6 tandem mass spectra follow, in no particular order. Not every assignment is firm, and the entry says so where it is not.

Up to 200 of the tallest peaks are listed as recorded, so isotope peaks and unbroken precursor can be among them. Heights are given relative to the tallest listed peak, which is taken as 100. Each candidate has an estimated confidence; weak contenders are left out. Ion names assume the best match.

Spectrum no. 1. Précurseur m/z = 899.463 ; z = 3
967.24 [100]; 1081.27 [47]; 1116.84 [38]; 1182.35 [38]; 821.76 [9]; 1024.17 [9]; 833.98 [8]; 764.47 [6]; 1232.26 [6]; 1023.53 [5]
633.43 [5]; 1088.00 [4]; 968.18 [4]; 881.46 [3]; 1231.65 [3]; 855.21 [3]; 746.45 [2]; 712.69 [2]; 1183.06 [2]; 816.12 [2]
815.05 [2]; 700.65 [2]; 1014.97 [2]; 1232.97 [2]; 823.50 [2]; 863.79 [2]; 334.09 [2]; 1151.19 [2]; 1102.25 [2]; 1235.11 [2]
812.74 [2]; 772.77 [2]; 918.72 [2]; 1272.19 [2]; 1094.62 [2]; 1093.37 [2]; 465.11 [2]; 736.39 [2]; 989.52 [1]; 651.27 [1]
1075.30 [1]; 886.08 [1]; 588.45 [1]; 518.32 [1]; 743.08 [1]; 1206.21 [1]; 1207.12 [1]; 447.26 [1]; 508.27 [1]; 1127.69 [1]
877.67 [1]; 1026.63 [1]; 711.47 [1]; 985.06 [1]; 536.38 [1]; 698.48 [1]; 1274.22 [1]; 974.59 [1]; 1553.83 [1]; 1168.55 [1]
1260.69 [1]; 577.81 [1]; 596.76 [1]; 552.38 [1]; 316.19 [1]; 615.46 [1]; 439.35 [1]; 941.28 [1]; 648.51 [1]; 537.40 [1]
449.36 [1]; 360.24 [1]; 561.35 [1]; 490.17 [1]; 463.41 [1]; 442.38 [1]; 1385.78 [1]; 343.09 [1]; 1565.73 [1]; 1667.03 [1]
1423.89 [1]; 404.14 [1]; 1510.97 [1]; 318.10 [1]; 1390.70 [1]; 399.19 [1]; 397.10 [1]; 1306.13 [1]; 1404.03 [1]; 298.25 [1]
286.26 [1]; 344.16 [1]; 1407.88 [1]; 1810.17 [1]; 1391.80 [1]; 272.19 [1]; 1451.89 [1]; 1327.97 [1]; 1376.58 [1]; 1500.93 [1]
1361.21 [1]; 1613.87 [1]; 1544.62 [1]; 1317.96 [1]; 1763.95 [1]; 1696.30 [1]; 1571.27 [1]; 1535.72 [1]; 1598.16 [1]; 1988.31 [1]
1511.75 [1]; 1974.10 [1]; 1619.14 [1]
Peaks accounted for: b6-H2O+ = 633.43, y14++ = 712.69, b7-H2O+ = 746.45, b7+ = 764.47, y24+++ or b17-H2O++ = 821.76, y19++ = 967.24, y20++ = 1023.53, y21++ = 1081.27, y22++ = 1116.84, y23++ = 1182.35, y24++ = 1231.65
Putative IDs:
  SFVMADLPGLIEGASDGVGLGHQFLR[Label:13C(6)15N(4)], highly likely
Calculated monoisotopic mass: 2695.3667 Da
Observed mass: 2695.367 Da

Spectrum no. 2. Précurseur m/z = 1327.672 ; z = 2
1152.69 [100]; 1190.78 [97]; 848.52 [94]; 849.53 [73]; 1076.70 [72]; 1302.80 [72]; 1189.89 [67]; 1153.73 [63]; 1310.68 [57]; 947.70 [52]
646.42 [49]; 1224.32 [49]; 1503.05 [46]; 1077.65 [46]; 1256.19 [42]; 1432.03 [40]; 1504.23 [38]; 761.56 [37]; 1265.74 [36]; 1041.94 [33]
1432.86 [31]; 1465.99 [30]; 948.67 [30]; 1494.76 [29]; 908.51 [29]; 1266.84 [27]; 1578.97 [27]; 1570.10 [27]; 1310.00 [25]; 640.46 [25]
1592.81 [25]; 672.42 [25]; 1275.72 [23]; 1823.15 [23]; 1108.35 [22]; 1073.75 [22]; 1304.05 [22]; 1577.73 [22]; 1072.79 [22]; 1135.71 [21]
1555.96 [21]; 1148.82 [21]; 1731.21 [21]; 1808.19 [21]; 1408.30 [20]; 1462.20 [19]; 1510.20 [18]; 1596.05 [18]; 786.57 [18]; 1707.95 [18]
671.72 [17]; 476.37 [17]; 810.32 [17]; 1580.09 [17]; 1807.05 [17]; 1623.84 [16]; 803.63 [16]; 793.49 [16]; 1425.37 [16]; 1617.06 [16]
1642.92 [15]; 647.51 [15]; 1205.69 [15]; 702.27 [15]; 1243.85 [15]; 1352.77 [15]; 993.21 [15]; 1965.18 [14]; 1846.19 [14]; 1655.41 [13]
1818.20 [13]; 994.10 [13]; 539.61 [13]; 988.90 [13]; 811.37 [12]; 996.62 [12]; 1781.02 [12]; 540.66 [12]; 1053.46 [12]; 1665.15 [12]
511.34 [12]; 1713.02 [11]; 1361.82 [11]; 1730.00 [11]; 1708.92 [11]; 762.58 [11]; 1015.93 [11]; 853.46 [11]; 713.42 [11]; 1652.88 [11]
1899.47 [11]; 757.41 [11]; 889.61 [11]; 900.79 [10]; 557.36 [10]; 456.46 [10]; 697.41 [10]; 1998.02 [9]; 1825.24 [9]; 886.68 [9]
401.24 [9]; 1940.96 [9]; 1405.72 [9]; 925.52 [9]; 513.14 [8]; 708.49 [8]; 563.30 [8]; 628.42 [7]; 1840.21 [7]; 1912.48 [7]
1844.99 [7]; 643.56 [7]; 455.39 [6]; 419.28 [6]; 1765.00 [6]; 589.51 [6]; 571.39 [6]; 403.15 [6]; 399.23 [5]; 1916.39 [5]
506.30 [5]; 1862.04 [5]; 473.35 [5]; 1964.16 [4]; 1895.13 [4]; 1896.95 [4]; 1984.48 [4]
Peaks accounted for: y4+ = 476.37, b4+ = 511.34, y5-H2O+ = 571.39, y5+ = 589.51, y6-H2O+ = 628.42, b5+ = 640.46, y6+ = 646.42, y6+ iso1 = 647.51, b6+ = 697.41, y7+ = 761.56, y7+ iso1 = 762.58, b7-NH3+ = 793.49, y8+ = 848.52, b8-NH3+ = 908.51, b8+ = 925.52, y9+ = 947.70, y9+ iso1 = 948.67, y20++ = 1072.79, y10+ = 1076.70, y10+ iso1 = 1077.65, b10-NH3+ = 1135.71, b10+ = 1152.69, b10+ iso1 = 1153.73, y11+ = 1189.89, b11-H2O+ = 1205.69, y12+ = 1302.80, b12+ = 1352.77, y13+ = 1432.03, y13+ iso1 = 1432.86, b13+ = 1465.99, y14+ = 1503.05, y14+ iso1 = 1504.23, b14+ = 1578.97, b14+ iso1 = 1580.09, b15+ = 1707.95, b15+ iso1 = 1708.92, y16-NH3+ = 1713.02, y16+ = 1730.00, b16+ = 1807.05, b16+ iso1 = 1808.19, y17+ = 1844.99
Putative IDs:
  [Delta:H(2)C(2)]-IENQEGIDNIAEILEVSDGLMVAR, highly likely
Calculated monoisotopic mass: 2653.3269 Da
Observed mass: 2653.329 Da

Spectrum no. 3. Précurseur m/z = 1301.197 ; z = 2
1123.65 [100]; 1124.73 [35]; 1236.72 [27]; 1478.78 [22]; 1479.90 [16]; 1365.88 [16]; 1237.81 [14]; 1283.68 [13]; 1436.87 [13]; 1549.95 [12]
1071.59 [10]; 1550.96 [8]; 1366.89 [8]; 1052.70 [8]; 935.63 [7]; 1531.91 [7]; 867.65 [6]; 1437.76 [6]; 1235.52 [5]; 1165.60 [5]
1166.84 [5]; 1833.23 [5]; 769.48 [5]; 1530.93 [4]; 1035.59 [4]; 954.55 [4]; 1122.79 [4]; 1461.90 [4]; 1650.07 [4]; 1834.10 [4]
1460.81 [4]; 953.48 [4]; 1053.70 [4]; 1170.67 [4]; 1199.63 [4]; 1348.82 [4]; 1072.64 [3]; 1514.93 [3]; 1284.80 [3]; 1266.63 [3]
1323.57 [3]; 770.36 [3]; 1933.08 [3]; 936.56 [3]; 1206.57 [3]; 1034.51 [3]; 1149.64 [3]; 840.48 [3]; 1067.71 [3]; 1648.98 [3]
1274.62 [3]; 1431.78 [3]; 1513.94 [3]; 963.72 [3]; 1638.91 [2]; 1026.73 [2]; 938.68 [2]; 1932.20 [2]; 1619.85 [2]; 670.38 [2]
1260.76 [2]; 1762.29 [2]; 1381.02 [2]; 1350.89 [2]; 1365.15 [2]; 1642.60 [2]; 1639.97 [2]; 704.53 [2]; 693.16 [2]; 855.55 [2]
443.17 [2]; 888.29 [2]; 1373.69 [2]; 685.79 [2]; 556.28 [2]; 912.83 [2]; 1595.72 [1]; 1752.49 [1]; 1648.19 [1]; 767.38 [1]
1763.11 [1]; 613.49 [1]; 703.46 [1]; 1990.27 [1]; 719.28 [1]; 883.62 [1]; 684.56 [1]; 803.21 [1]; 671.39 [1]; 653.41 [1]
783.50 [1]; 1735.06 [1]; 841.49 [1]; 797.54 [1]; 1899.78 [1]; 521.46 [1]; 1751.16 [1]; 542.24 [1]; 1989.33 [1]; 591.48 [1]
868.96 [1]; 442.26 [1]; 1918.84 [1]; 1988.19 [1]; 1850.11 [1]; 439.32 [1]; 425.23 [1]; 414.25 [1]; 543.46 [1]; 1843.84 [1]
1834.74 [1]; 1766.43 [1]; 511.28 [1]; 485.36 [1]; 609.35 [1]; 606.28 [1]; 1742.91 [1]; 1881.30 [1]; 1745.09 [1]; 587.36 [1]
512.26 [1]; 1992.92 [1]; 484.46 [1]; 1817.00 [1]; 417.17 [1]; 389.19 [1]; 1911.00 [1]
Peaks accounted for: b7+ = 670.38, b7+ iso1 = 671.39, b8+ = 769.48, b9+ = 840.48, b9+ iso1 = 841.49, b10-H2O+ = 935.63, b10+ = 953.48, y9+ = 1026.73, b11-NH3+ = 1035.59, b11+ = 1052.70, b11+ iso1 = 1053.70, y10+ = 1123.65, y10+ iso1 = 1124.73, y11+ = 1236.72, y11+ iso1 = 1237.81, b14-NH3+ = 1348.82, b14+ = 1365.88, b14+ iso1 = 1366.89, y13+ = 1436.87, y13+ iso1 = 1437.76, b15-NH3+ = 1461.90, b15+ = 1478.78, b15+ iso1 = 1479.90, y14-H2O+ = 1531.91, y14+ = 1549.95, y14+ iso1 = 1550.96, y15+ = 1648.98, y17+ = 1833.23, y17+ iso1 = 1834.10, y18+ = 1932.20, y18+ iso1 = 1933.08
Putative IDs:
  NVEQAGAVALVLEAIPNDLAEEISK[Label:13C(6)15N(2)], almost certain
Calculated monoisotopic mass: 2600.3789 Da
Observed mass: 2600.379 Da

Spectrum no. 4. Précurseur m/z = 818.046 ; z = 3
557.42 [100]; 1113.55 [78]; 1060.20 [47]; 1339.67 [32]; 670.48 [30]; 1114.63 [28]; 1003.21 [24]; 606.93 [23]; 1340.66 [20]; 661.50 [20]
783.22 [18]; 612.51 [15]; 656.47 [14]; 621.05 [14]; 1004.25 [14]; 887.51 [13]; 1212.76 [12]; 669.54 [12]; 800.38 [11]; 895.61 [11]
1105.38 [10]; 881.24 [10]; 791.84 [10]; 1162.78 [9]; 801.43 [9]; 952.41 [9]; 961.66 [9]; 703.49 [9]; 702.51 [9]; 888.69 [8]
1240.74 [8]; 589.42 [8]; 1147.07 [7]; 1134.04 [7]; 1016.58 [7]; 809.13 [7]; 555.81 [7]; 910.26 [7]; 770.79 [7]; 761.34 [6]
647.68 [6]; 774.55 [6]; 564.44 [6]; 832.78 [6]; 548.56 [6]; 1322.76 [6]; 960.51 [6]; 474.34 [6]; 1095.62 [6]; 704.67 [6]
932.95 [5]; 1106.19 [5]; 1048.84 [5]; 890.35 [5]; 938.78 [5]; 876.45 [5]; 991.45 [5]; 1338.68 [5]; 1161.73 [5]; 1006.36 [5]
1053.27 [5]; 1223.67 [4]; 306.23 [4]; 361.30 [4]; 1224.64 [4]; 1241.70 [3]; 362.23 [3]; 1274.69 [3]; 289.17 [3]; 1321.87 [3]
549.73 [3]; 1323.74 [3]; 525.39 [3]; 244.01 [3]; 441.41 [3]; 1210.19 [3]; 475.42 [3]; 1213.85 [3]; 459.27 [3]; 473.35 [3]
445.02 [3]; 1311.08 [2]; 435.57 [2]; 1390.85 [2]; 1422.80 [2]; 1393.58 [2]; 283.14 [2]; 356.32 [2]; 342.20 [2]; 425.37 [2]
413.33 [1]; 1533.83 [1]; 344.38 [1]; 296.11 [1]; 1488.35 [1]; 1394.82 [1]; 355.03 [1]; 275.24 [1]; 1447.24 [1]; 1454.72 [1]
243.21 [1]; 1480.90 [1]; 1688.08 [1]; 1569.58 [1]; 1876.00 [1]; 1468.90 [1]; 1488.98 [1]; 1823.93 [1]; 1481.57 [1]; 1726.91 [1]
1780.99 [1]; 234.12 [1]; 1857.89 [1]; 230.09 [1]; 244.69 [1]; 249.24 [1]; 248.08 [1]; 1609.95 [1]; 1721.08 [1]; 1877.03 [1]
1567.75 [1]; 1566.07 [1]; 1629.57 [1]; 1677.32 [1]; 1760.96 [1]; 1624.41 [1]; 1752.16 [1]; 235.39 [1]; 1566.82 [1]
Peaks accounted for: a2+ = 306.23, y9++ = 557.42, b8++ = 564.44, y10++ = 606.93, b9++ = 621.05, b10-H2O++ = 661.50, b10++ = 670.48, b12-H2O++ = 774.55, b12++ = 783.22, b13++ = 876.45, y7+ = 887.51, y7+ iso1 = 888.69, y15++ = 952.41, y16++ = 1003.21, y8+ = 1016.58, y17++ = 1060.20, b17++ = 1105.38, y9+ = 1113.55, y9+ iso1 = 1114.63, y10+ = 1212.76, y10+ iso1 = 1213.85, b9+ = 1240.74, b9+ iso1 = 1241.70, b10+ = 1339.67, b10+ iso1 = 1340.66
Putative IDs:
  WFNTN[Deamidated]YHYIVPEWDNVEPK, more likely than not
Observed mass: 2451.116 Da

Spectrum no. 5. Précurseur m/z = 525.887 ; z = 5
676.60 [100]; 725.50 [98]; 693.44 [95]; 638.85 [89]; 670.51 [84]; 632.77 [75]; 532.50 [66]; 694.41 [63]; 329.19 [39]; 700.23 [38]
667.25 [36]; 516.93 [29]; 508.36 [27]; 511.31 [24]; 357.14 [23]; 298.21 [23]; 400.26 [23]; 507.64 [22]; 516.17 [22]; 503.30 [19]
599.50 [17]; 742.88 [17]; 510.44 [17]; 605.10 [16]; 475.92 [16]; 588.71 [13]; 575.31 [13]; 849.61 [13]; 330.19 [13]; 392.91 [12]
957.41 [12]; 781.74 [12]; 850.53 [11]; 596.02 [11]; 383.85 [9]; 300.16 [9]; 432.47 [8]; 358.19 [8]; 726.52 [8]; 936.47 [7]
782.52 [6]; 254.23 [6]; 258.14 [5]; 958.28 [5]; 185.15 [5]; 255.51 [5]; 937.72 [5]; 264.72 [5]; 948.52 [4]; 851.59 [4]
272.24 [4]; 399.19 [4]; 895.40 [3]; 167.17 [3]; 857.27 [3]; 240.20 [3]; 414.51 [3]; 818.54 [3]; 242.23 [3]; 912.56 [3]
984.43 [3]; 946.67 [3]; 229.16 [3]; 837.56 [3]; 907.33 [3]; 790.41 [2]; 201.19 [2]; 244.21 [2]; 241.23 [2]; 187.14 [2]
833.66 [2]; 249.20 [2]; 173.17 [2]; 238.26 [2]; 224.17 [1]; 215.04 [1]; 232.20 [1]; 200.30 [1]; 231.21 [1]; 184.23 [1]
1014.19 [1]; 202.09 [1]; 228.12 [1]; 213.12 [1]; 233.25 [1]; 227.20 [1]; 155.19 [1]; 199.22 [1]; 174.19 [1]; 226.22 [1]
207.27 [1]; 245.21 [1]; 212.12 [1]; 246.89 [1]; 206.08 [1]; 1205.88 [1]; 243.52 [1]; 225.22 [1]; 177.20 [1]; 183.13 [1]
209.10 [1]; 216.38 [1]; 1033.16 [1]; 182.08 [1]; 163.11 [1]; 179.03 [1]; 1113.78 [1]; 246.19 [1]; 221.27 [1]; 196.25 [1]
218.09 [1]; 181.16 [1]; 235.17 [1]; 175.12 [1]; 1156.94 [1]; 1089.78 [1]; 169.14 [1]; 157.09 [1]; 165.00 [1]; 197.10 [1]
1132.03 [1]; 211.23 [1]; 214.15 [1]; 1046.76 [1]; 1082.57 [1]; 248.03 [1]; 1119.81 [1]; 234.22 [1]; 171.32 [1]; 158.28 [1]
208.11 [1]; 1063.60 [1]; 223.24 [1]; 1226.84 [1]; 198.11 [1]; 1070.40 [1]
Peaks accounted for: b2-NH3+ = 185.15, y2+ = 242.23, y5++ = 264.72, y6++ = 300.16, y3+ = 329.19, y4+ = 400.26, b8++ = 475.92, b13+++ = 507.64, y5-H2O+ = 510.44, y5-NH3+ = 511.31, b9++ = 532.50, y6+ = 599.50, b16+++ = 605.10, b17+++ = 638.85, b18+++ = 676.60, b19+++ = 700.23, y14++ = 725.50, b20+++ = 742.88, y15++ = 781.74, b16++ = 907.33, y9+ = 912.56, b17-H2O++ = 948.52, b17++ = 957.41
Putative IDs:
  SNK[Label:13C(6)15N(2)]HIYAQIIDDNK[Label:13C(6)15N(2)]GVTLAQASSK[Label:13C(6)15N(2)], almost certain
Calculated monoisotopic mass: 2624.3984 Da
Observed mass: 2624.399 Da

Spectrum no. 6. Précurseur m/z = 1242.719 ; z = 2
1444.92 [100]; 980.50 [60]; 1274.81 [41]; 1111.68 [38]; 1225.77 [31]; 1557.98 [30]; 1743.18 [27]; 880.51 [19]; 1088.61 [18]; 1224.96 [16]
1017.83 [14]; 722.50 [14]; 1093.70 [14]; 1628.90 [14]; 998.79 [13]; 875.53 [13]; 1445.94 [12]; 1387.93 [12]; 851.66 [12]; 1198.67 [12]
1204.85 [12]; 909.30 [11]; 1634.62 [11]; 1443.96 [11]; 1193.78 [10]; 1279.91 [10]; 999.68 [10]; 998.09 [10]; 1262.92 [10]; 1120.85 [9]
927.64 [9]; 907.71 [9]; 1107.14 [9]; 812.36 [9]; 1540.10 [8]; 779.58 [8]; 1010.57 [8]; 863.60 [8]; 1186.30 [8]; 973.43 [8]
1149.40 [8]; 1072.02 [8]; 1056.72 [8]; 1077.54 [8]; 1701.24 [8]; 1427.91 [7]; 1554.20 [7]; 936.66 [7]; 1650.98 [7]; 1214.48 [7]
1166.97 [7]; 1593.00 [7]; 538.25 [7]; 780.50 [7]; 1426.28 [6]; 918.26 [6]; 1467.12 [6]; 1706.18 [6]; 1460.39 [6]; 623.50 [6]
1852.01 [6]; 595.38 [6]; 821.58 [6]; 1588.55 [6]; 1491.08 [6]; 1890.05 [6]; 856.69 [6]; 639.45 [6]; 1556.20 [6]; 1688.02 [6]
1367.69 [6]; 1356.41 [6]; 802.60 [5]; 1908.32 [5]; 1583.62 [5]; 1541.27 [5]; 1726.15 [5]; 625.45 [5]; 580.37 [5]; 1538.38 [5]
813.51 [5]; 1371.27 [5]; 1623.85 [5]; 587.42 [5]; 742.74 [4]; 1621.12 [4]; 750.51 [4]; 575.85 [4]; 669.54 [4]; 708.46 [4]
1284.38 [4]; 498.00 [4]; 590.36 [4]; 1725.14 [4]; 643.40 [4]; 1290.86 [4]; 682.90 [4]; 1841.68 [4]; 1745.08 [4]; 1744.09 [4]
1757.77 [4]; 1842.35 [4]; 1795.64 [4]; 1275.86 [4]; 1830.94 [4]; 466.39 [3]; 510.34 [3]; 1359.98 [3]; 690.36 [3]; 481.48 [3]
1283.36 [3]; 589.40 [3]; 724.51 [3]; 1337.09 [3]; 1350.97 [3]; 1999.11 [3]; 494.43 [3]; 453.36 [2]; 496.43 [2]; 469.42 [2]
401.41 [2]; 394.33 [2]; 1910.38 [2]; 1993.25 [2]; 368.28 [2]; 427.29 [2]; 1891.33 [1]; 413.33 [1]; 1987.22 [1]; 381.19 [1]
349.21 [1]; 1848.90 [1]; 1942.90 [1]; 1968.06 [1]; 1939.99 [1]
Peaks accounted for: y3+ = 368.28, y4+ = 481.48, y5+ = 595.38, b6-H2O+ = 625.45, b6+ = 643.40, y6+ = 708.46, b7-H2O+ = 724.51, y7+ = 779.58, b8+ = 856.69, y8+ = 880.51, b9+ = 927.64, y9+ = 1017.83, y10+ = 1088.61, b12-NH3+ = 1193.78, y12+ = 1274.81, y12+ iso1 = 1275.86, b13-H2O+ = 1279.91, y13+ = 1387.93, y14-NH3+ = 1427.91, y14+ = 1444.92, y14+ iso1 = 1445.94, y15-H2O+ = 1540.10, y15-H2O+ iso1 = 1541.27, y15+ = 1557.98, y16+ = 1628.90, b17-H2O+ = 1688.02, b17+ = 1706.18, y17-H2O+ = 1725.14, y17+ = 1743.18, y17+ iso1 = 1744.09, b19+ = 1890.05, b20-NH3+ = 1987.22
Putative IDs:
  LVETSLVNAIGISVAHTALNLNVK[Label:13C(6)15N(2)], almost certain
Calculated monoisotopic mass: 2483.4203 Da
Observed mass: 2483.423 Da

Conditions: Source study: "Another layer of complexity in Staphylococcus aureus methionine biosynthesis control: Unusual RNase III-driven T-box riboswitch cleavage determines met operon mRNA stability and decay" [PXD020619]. Taxon: Staphylococcus aureus subsp. aureus str. Newman. Proteins were cut into peptides with trypsin. Fragment masses are of low resolution, good to about 0.5 m/z.